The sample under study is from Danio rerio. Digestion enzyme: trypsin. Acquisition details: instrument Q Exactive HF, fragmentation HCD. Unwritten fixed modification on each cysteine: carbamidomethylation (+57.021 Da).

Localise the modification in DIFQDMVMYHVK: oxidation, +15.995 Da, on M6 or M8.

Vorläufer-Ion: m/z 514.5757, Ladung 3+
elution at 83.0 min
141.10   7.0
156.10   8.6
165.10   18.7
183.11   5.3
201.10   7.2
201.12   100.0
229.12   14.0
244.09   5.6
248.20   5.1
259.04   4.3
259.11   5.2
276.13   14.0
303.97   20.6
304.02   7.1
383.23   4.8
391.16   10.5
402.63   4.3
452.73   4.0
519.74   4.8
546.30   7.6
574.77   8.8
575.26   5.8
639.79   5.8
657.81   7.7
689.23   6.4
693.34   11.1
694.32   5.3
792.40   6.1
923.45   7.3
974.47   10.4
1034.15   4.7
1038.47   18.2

Position of the modification: M8. Written out: DIFQDMVM[Oxidation]YHVK. Modification at M8 explains y5 at 693.34 and y6 at 792.40; modification at M6 does not.

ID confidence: 0.99
Fragment matches: 383.23: y3 | 546.30: y4 | 693.34: y5 | 792.40: y6 | 923.45: y7 | 1038.47: y8 | 519.74: y8++ | 229.12: b2 | 974.47: y8-CH4SO | 574.77: y9-H2O++ | 575.26: y9-NH3++ | 201.12: a2 | 244.09: int QD | 276.13: int FQ | 391.16: int FQD